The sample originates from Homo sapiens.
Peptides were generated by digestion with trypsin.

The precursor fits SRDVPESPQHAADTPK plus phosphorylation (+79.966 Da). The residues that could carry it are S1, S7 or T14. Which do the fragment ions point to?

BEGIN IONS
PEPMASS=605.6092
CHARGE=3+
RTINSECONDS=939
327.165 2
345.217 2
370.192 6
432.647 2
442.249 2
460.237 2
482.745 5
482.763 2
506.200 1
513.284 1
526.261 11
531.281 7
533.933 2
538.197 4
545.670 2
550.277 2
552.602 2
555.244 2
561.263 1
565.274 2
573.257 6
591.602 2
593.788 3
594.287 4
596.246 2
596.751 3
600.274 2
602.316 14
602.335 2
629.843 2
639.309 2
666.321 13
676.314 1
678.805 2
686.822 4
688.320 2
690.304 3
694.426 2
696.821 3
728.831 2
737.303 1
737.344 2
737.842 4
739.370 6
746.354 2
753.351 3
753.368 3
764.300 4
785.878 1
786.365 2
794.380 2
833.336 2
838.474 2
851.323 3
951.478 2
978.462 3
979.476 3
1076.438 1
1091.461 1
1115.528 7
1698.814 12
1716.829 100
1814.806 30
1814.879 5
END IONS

Answer: S1 (S(+79.97)RDVPESPQHAADTPK). The signal assigned to y10^2 at 526.261, b4 at 538.197 and b6 at 764.300 is compatible with S1 and not with S7. A modification at S1 accounts for y10^2 at 526.261, y5 at 531.281 and y6 at 602.316, whereas one at T14 does not.

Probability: 99%
Ion assignments: y3 = 345.217, y7^2 = 370.192, y4 = 460.237, y9^2 = 482.745, y10^2 = 526.261, y5 = 531.281, b4 = 538.197, b11-98^2 = 593.788, b11-98^2 M+1 = 594.287, y6 = 602.316, y12^2 = 639.309, b6-98 = 666.321, b13-98^2 = 686.822, b14-98^2 = 737.344, y14-17^2 = 737.842, y7 = 739.370, y14^2 = 746.354, b7-98 = 753.351, b6 = 764.300, b15-98^2 = 785.878, b7 = 851.323, b9-98 = 978.462, b9 = 1076.438, b10-98 = 1115.528, prec = 1814.806